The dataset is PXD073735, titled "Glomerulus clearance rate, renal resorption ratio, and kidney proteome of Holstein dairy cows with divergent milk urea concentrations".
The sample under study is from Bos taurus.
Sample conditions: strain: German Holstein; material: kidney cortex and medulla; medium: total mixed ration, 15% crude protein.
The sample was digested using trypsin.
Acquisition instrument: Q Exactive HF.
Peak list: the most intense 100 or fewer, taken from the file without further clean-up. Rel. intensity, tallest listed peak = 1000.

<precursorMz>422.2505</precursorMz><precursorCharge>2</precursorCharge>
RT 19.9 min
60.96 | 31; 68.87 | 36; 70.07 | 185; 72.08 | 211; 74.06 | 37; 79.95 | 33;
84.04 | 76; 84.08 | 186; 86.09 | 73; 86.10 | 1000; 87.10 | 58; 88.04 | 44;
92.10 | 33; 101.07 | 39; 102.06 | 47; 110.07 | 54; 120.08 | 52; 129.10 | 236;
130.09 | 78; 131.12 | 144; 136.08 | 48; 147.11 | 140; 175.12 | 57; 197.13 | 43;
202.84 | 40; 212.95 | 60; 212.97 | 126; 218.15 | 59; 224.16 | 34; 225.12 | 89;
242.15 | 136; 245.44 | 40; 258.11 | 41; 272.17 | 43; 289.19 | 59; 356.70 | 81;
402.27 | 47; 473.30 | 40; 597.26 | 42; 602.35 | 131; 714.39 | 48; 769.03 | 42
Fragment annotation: 84.04 is imm(E-H2O); 84.08 is imm(K-NH3); 86.10 is imm(L/I); 87.10 is imm(L/I) M+1; 101.07 is imm(Q); 102.06 is imm(E); 129.10 is y1-H2O; 130.09 is y1-NH3; 147.11 is y1; 218.15 is y2; 225.12 is b2-NH3; 242.15 is b2; 258.11 is int QE; 289.19 is y3; 356.70 is y7-H2O++; 402.27 is y4; 473.30 is y5; 602.35 is y6
Shortlist: {"LQEALAAK": "99%"}
Calculated mass: 842.4862 Da
Error: +0.3 ppm
Bonds covered: 6 of 7
Source protein: Golgin A3 (GOLGA3, A0AAA9SFD3)
Protein positions: 999-1006
Species: Bos taurus
Observed mass: 842.486 Da
Residues the ladder does not order: L1-Q2